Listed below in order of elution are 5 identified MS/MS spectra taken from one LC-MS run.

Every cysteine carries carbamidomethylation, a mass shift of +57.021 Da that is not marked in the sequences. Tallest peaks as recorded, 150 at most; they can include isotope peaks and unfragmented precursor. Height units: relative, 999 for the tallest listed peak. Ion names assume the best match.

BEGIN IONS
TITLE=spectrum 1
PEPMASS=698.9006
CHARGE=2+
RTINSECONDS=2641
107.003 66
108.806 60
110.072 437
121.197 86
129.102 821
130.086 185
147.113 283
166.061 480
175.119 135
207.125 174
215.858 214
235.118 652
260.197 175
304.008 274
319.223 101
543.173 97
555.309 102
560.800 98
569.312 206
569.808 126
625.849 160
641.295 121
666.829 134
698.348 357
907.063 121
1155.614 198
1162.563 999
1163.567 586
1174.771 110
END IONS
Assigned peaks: 147.113 (y1) | 260.197 (y2) | 1155.614 (y9) | 569.312 (b9++) | 625.849 (b10++) | 129.102 (y1-H2O) | 130.086 (y1-NH3) | 110.072 (immonium H) | 569.808 (b9++ 13C)
Best hit: KIDSHKEWLIK (good, 90%)
Calculated monoisotopic mass: 1395.7874 Da
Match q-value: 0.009
Observed mass: 1395.787 Da

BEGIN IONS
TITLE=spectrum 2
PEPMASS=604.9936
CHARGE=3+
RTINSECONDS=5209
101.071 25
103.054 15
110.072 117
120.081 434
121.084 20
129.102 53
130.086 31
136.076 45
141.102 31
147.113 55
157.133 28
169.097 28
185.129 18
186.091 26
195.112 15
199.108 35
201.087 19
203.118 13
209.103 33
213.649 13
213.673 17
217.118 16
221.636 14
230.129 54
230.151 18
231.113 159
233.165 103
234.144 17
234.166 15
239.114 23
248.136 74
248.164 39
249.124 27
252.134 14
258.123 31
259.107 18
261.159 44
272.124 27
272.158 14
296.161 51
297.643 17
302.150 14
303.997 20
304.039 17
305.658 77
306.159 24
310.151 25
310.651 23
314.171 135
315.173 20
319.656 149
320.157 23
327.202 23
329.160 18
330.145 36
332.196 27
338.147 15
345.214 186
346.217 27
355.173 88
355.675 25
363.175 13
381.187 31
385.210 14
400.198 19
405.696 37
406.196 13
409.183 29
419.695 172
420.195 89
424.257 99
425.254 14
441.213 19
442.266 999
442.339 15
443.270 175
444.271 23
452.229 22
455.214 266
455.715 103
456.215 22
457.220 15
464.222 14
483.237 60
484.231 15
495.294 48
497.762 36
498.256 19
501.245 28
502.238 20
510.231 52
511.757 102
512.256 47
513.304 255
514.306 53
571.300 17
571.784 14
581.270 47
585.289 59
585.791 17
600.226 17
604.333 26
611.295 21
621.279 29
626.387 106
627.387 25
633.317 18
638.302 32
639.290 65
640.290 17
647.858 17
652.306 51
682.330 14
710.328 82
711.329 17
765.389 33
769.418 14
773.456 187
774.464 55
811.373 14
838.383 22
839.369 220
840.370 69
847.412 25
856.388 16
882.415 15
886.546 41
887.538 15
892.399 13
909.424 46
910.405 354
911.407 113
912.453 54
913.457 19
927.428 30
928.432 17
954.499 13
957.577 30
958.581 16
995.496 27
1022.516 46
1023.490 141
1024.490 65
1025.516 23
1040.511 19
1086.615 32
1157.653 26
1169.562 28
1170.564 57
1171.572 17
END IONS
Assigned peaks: 147.113 (y1) | 248.164 (y2) | 345.214 (y3) | 442.266 (y4) | 221.636 (y4++) | 513.304 (y5) | 626.387 (y6) | 773.456 (y7) | 886.546 (y8) | 957.577 (y9) | 1086.615 (y10) | 1157.653 (y11) | 647.858 (y12++) | 769.418 (y15++) | 856.388 (b8) | 927.428 (b9) | 464.222 (b9++) | 1040.511 (b10) | 129.102 (y1-H2O) | 130.086 (y1-NH3) | 230.151 (y2-H2O) | 327.202 (y3-H2O) | 424.257 (y4-H2O) | 495.294 (y5-H2O) | 258.123 (b2-H2O) | 259.107 (b2-NH3) | 329.160 (b3-H2O) | 330.145 (b3-NH3) | 400.198 (b4-H2O) | 501.245 (b5-H2O) | 502.238 (b5-NH3) | 638.302 (b6-H2O) | 639.290 (b6-NH3) | 319.656 (b6-H2O++) | 710.328 (b7-NH3) | 355.173 (b7-H2O++) | 838.383 (b8-H2O) | 839.369 (b8-NH3) | 419.695 (b8-H2O++) | 909.424 (b9-H2O) | 910.405 (b9-NH3) | 455.214 (b9-H2O++) | 1022.516 (b10-H2O) | 1023.490 (b10-NH3) | 511.757 (b10-H2O++) | 1169.562 (b11-H2O) | 1170.564 (b11-NH3) | 585.289 (b11-H2O++) | 101.071 (a1) | 248.136 (a2) | 141.102 (int. AP-CO) | 157.133 (int. AI-CO) | 169.097 (int. AP) | 185.129 (int. AI) | 195.112 (int. PP) | 199.108 (int. PT) | 201.087 (int. AE) | 209.103 (int. HA) | 233.165 (int. IF-CO) | 239.114 (int. TH) | 261.159 (int. IF) | 272.124 (int. AEA) | 296.161 (int. PPT) | 310.151 (int. ATH) | 314.171 (int. EAI) | 332.196 (int. AIF) | 338.147 (int. HAE) | 381.187 (int. AATH) | 385.210 (int. AEAI) | 409.183 (int. HAEA) | 110.072 (immonium H) | 120.081 (immonium F) | 121.084 (immonium F 13C) | 234.166 (int. IF-CO 13C) | 315.173 (int. EAI 13C) | 320.157 (b6-H2O++ 13C) | 346.217 (y3 13C) | 355.675 (b7-H2O++ 13C) | 420.195 (b8-H2O++ 13C) | 443.270 (y4 13C) | 444.271 (y4 13C2) | 455.715 (b9-H2O++ 13C) | 456.215 (b9-H2O++ 13C2) | 512.256 (b10-H2O++ 13C) | 514.306 (y5 13C) | 585.791 (b11-H2O++ 13C) | 627.387 (y6 13C) | 640.290 (b6-NH3 13C) | 711.329 (b7-NH3 13C) | 774.464 (y7 13C) | 840.370 (b8-NH3 13C) | 911.407 (b9-NH3 13C) | 928.432 (b9 13C) | 958.581 (y9 13C) | 1024.490 (b10-NH3 13C) | 1171.572 (b11-NH3 13C)
Best hit: QFAATHAEAIFIAPPTK (firm, 99%)
Calculated monoisotopic mass: 1811.9570 Da
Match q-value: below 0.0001
Observed mass: 1811.959 Da

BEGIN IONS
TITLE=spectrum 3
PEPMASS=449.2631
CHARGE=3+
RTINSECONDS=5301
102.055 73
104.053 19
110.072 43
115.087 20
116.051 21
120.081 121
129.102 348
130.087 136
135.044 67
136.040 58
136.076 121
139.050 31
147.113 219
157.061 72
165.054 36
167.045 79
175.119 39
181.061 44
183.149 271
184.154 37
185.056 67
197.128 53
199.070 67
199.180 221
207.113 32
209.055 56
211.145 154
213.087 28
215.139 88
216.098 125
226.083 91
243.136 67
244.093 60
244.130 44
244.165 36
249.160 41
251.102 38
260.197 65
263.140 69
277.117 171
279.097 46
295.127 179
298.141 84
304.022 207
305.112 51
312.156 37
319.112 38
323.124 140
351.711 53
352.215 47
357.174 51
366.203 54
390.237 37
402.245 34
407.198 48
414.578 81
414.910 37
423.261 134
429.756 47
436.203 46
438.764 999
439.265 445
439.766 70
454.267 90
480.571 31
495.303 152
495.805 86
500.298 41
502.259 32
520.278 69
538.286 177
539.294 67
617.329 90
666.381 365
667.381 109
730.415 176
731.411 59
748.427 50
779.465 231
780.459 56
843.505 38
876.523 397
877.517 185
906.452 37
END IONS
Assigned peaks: 147.113 (y1) | 260.197 (y2) | 423.261 (y3) | 538.286 (y4) | 666.381 (y5) | 779.465 (y6) | 390.237 (y6++) | 876.523 (y7) | 438.764 (y7++) | 495.303 (y8++) | 244.093 (b2) | 357.174 (b3) | 129.102 (y1-H2O) | 130.087 (y1-NH3) | 520.278 (y4-H2O) | 429.756 (y7-H2O++) | 226.083 (b2-H2O) | 216.098 (a2) | 183.149 (int. IP-CO) | 211.145 (int. IP) | 215.139 (int. EI-CO) | 243.136 (int. EI) | 244.130 (int. KD) | 251.102 (int. DY-CO) | 279.097 (int. DY) | 454.267 (int. PIKD) | 617.329 (int. PIKDY) | 730.415 (int. PIKDYL) | 102.055 (immonium E) | 136.076 (immonium Y) | 184.154 (int. IP-CO 13C) | 439.265 (y7++ 13C) | 439.766 (y7++ 13C2) | 495.805 (y8++ 13C) | 539.294 (y4 13C) | 667.381 (y5 13C)
Best hit: NEIIPIKDYLK (firm, 99%)
Calculated monoisotopic mass: 1344.7653 Da
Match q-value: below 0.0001
Observed mass: 1344.767 Da

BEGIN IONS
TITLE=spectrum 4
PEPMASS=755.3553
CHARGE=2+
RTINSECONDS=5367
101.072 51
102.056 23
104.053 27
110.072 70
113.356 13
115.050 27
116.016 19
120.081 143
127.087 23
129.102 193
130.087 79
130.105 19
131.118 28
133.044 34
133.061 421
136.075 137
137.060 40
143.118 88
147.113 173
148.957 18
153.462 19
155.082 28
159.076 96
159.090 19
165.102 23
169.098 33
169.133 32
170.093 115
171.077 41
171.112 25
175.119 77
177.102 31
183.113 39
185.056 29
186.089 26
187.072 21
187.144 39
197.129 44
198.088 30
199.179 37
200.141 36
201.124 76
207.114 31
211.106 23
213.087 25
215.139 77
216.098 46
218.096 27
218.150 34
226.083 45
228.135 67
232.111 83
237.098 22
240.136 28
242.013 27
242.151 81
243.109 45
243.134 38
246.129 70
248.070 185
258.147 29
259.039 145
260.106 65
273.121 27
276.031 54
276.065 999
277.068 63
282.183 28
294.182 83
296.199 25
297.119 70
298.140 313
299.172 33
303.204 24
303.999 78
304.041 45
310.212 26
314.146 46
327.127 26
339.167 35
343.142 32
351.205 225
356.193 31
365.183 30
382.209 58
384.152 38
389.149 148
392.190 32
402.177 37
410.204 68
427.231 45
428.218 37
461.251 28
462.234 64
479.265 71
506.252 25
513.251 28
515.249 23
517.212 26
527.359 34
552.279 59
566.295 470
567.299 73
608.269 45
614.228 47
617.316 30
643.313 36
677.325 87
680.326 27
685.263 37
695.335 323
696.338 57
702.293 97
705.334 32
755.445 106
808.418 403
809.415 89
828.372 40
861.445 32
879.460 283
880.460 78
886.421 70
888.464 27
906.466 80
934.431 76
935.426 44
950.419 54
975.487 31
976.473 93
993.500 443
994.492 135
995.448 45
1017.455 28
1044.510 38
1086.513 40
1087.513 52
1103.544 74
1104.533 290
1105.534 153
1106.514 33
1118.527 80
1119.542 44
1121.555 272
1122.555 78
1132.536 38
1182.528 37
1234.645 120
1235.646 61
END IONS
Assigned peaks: 147.113 (y1) | 294.182 (y2) | 351.205 (y3) | 479.265 (y4) | 566.295 (y5) | 695.335 (y6) | 808.418 (y7) | 879.460 (y8) | 993.500 (y9) | 1121.555 (y10) | 1234.645 (y11) | 276.065 (b2) | 389.149 (b3) | 517.212 (b4) | 702.293 (b6) | 129.102 (y1-H2O) | 130.087 (y1-NH3) | 461.251 (y4-H2O) | 462.234 (y4-NH3) | 677.325 (y6-H2O) | 339.167 (y6-H2O++) | 861.445 (y8-H2O) | 975.487 (y9-H2O) | 976.473 (y9-NH3) | 1103.544 (y10-H2O) | 1104.533 (y10-NH3) | 552.279 (y10-H2O++) | 614.228 (b5-NH3) | 685.263 (b6-NH3) | 248.070 (a2) | 186.089 (int. NA) | 198.088 (int. SQ-H2O) | 215.139 (int. LE-CO) | 216.098 (int. SQ) | 242.151 (int. IQ) | 243.109 (int. QN) | 243.134 (int. LE) | 273.121 (int. SQG) | 299.172 (int. NAL) | 314.146 (int. QNA) | 356.193 (int. IQN) | 427.231 (int. IQNA) | 428.218 (int. NALE) | 101.072 (immonium Q) | 102.056 (immonium E) | 120.081 (immonium F) | 133.044 (immonium C(cam)) | 130.105 (y1-H2O 13C) | 277.068 (b2 13C) | 567.299 (y5 13C) | 696.338 (y6 13C) | 809.415 (y7 13C) | 880.460 (y8 13C) | 1105.534 (y10-NH3 13C) | 1122.555 (y10 13C) | 1235.646 (y11 13C)
Best hit: DCIQNALESQGFK (firm, 99%)
Calculated monoisotopic mass: 1508.6929 Da
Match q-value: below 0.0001
Observed mass: 1508.696 Da

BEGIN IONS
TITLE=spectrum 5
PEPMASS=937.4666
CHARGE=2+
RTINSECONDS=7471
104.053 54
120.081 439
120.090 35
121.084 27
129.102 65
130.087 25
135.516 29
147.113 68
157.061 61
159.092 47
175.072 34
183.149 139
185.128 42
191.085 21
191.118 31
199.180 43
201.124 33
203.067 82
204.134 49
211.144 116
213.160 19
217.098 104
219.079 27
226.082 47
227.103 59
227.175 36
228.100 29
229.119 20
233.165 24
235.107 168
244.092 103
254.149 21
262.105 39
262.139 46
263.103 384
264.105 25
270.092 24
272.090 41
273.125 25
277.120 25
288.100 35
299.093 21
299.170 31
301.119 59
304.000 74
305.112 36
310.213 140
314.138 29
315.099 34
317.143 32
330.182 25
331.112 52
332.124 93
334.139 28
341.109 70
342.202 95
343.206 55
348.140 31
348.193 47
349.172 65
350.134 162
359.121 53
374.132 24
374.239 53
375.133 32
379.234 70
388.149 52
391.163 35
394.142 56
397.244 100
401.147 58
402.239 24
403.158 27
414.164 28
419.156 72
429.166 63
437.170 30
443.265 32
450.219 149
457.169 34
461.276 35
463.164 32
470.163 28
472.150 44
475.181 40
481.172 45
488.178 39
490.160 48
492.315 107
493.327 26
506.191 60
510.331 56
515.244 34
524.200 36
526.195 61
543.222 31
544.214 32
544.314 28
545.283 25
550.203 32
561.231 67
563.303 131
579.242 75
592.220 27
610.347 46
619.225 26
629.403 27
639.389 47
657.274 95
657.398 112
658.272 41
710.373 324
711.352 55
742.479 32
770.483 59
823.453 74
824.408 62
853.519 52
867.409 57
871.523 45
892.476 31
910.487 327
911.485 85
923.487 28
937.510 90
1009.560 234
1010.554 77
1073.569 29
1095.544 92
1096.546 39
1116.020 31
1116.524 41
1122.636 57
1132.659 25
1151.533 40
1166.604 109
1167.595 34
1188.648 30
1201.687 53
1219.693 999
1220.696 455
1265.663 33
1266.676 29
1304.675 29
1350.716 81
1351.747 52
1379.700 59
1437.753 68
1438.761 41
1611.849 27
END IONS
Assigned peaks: 147.113 (y1) | 262.139 (y2) | 349.172 (y3) | 450.219 (y4) | 563.303 (y5) | 710.373 (y6) | 823.453 (y7) | 910.487 (y8) | 1009.560 (y9) | 1122.636 (y10) | 1219.693 (y11) | 610.347 (y11++) | 1350.716 (y12) | 1437.753 (y13) | 263.103 (b2) | 350.134 (b3) | 437.170 (b4) | 524.200 (b5) | 129.102 (y1-H2O) | 130.087 (y1-NH3) | 892.476 (y8-H2O) | 1201.687 (y11-H2O) | 332.124 (b3-H2O) | 419.156 (b4-H2O) | 506.191 (b5-H2O) | 235.107 (a2) | 157.061 (int. SS-H2O) | 175.072 (int. SS) | 183.149 (int. PI-CO) | 191.085 (int. SM-CO) | 201.124 (int. SI) | 203.067 (int. DS) | 211.144 (int. PI) | 213.160 (int. IV) | 219.079 (int. SM) | 244.092 (int. SSS-H2O) | 262.105 (int. SSS) | 310.213 (int. PIV) | 330.182 (int. SIF-H2O) | 348.193 (int. SIF) | 397.244 (int. PIVS) | 461.276 (int. SIFL) | 510.331 (int. PIVSI) | 657.398 (int. PIVSIF) | 104.053 (immonium M) | 120.081 (immonium F) | 121.084 (immonium F 13C) | 264.105 (b2 13C) | 911.485 (y8 13C) | 1220.696 (y11 13C) | 1438.761 (y13 13C)
Best hit: FDSSSMPIVSIFLTSDK (firm, 99%)
Calculated monoisotopic mass: 1872.9179 Da
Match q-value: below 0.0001
Observed mass: 1872.919 Da

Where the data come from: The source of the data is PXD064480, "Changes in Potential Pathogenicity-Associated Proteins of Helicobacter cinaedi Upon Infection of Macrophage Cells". Derived from Helicobacter cinaedi CCUG 18818 = ATCC BAA-847. Recorded for this sample: strain: ATCC BAA-847. Protein digestion was performed with trypsin. Analysis was carried out on Q Exactive HF.